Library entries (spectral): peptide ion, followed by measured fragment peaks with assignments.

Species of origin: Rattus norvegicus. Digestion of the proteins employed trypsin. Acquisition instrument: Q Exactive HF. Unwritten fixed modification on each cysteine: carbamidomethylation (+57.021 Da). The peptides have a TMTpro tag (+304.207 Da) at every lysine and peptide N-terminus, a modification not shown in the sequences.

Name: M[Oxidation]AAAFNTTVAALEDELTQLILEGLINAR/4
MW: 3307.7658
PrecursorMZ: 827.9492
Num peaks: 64
120.08 37 F immonium
175.12 9 y1
185.09 5
198.09 5 internal-NT-H2O
216.10 6 internal-NT
230.11 6 internal-TQ
242.15 4 internal-QL
243.13 6 internal-LE
245.08 7 internal-ED
246.16 6 y2
262.12 10 internal-FN
281.13 7
343.17 5 y3-NH3
343.20 6 internal-LTQ
348.26 8
358.16 9 internal-LED
360.20 18 y3
374.12 5 internal-EDE
452.25 5 b1
473.28 20 y4
487.20 5 internal-LEDE
523.29 15 b2
586.37 11 y5
594.32 39 b3
601.36 9 b4-CH4SO
629.28 4
643.39 80 y6
665.36 99 b4
700.35 5
748.43 7 b5-CH4SO
754.42 5 y7-H2O
772.43 66 y7
784.44 5 a5
812.43 60 b5
862.47 6 b6-CH4SO
885.52 100 y8
924.47 5
926.47 32 b6
942.48 6
998.60 68 y9
1009.51 38 b7-H2O
1027.52 37 b7
1066.53 11
1075.53 8
1082.56 4
1084.55 10
1092.55 72
1110.56 62 b8-H2O
1111.68 37 y10
1128.57 11 b8
1191.61 8
1209.63 50 b9-H2O
1222.72 5 y11-NH3
1227.64 11 b9
1239.74 23 y11
1280.66 20 b10-H2O
1298.67 20 b10
1340.79 29 y12
1351.70 16 b11-H2O
1369.71 11 b11
1453.88 9 y13
1464.78 5 b12-H2O
1697.94 5 y15
1708.85 4 b14-H2O
Posterior probability: 99%

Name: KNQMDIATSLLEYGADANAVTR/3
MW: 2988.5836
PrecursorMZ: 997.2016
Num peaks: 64
175.12 10 y1
230.17 7
233.18 4
246.13 4
305.21 4 whole tag
595.30 13
631.35 43 y6
737.52 6 b1
746.38 9 y7
817.42 9 y8
819.48 4
851.56 4 b2
874.44 40 y9
979.62 8 b3
1037.50 50 y10
1064.55 9
1067.56 17
1110.66 11 b4
1148.53 7 y11-H2O
1166.54 48 y11
1177.62 4
1180.64 6
1225.69 100 b5
1251.68 6
1279.63 42 y12
1310.77 6 a6
1338.77 47 b6
1350.72 4
1361.72 6
1392.71 16 y13
1409.81 54 b7
1437.75 4
1466.84 5
1479.74 20 y14
1492.84 17 b8-H2O
1510.85 31 b8
1535.85 4
1553.86 4
1561.86 18
1569.89 6 a9
1579.88 54 b9-H2O
1580.79 18 y15
1597.89 34 b9
1604.81 12
1651.83 17 y16
1682.98 8 a10
1692.96 38 b10-H2O
1710.97 16 b10
1719.83 5
1764.92 12 y17
1824.05 14 b11
1832.80 4
1833.79 8
1836.80 12
1879.94 4 y18
1953.10 18 b12
1975.92 11
1992.94 63
2116.16 4 b13
2758.43 4
2812.44 21
2829.46 79
2971.58 9
2989.60 37 prec
Posterior probability: 99%